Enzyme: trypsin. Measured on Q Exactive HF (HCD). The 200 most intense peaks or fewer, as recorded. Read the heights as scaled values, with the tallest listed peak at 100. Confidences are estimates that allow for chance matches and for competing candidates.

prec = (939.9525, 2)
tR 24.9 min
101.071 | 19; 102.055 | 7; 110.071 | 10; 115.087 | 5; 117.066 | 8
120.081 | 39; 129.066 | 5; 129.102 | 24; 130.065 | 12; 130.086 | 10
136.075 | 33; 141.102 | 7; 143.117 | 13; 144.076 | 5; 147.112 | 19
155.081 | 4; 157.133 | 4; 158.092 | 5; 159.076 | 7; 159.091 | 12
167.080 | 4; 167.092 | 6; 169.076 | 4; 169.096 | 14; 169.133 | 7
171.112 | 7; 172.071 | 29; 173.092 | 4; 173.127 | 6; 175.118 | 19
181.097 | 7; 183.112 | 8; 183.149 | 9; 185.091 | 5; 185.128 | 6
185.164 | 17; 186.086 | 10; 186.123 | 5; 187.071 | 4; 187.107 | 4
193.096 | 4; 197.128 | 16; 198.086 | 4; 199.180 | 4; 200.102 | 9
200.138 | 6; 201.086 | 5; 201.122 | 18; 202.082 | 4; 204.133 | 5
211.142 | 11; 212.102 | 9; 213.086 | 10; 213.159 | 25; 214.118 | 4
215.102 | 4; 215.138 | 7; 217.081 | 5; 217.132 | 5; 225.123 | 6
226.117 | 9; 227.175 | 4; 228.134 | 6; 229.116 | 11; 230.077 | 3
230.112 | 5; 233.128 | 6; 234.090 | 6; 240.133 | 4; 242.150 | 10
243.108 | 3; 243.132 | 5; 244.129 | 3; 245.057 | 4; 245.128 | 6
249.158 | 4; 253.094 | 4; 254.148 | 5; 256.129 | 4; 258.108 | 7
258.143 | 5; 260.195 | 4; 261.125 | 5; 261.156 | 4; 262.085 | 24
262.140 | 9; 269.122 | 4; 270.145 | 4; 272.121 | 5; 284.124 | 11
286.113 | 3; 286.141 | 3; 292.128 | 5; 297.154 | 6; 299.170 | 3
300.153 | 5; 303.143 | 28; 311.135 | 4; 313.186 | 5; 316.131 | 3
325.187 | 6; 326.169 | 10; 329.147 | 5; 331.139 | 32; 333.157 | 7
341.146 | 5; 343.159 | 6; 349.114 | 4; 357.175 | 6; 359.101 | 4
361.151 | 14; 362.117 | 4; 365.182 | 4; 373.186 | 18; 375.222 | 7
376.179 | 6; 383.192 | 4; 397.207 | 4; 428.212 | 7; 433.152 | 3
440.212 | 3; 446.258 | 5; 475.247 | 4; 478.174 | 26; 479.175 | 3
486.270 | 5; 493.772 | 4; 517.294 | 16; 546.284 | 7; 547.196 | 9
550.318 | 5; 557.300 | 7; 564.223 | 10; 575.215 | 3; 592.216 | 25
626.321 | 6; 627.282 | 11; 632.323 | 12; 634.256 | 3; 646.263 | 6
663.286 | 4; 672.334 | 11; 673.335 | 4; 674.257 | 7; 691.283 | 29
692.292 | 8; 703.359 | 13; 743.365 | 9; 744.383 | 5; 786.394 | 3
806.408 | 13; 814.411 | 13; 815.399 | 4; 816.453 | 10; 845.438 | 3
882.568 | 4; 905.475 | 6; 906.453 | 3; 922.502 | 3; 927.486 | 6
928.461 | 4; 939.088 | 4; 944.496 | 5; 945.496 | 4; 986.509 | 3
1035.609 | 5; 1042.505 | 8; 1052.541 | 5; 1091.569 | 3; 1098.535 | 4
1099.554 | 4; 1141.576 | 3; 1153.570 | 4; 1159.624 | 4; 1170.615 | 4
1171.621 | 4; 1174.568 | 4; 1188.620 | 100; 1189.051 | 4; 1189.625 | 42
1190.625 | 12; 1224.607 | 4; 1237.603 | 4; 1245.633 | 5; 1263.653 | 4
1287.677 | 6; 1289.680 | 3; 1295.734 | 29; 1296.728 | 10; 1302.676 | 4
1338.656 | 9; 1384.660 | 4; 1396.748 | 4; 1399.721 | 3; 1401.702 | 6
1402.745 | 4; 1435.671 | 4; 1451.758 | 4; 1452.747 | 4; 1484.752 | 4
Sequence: (+57.02)-SWM(+15.99)NVPFQLADAALDK
Estimated confidence: moderate
Observed mass: 1877.890 Da
Matched peaks: 101.071 is imm. Q, 117.066 is a1, 120.081 is imm. F, 129.102 is y1-H2O, 130.086 is y1-NH3, 147.112 is y1, 159.091 is imm. W, 244.129 is y2-H2O, 258.108 is int. ADA, 262.140 is y2, 300.153 is int. LAD, 303.143 is a2, 313.186 is int. QLA, 331.139 is b2, 361.151 is int. M(+15.99)NV, 373.186 is int. PFQ, 375.222 is y3, 428.212 is int. QLAD, 446.258 is y4, 478.174 is b3, 479.175 is b3 13C, 486.270 is int. PFQL, 517.294 is y5, 546.284 is y10²⁺, 564.223 is a4, 592.216 is b4, 627.282 is b5-CH4SO, 632.323 is y6, 663.286 is a5, 672.334 is int. PFQLAD, 673.335 is int. PFQLAD 13C, 674.257 is b5-NH3, 691.283 is b5, 692.292 is b5 13C, 703.359 is y7, 944.496 is y9, 945.496 is y9 13C, 1091.569 is y10, 1170.615 is y11-H2O, 1171.621 is y11-H2O 13C, 1188.620 is y11, 1189.625 is y11 13C, 1190.625 is y11 13C2, 1287.677 is y12